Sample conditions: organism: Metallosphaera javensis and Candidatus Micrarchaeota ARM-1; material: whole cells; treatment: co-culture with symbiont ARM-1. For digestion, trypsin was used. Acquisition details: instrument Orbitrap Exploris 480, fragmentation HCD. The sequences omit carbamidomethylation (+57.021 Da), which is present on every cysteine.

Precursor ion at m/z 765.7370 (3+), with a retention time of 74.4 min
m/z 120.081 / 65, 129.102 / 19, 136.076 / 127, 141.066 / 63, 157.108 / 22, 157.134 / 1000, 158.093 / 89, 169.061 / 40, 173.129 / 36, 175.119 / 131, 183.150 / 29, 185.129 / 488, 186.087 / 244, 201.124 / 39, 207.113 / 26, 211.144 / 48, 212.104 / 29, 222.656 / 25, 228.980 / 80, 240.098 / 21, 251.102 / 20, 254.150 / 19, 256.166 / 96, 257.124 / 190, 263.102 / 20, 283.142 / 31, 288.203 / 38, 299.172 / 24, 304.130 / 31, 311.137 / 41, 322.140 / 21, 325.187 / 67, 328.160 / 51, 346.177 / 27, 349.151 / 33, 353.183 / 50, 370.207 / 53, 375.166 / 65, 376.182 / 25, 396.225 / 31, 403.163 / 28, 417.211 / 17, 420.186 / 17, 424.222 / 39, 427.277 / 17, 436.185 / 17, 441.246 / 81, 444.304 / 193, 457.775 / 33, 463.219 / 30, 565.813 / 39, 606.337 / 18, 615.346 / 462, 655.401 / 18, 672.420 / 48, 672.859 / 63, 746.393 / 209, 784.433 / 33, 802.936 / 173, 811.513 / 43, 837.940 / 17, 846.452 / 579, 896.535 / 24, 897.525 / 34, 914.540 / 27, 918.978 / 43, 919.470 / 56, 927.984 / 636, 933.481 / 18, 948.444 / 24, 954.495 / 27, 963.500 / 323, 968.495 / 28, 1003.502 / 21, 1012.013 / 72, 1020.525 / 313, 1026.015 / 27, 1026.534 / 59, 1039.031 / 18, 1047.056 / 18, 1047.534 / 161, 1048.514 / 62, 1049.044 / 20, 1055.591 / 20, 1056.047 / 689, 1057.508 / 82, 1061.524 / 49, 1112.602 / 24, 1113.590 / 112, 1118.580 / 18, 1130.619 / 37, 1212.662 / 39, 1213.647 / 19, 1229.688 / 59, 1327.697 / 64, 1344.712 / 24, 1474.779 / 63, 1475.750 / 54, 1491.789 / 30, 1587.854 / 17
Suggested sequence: none found
Neutral mass: 2294.189 Da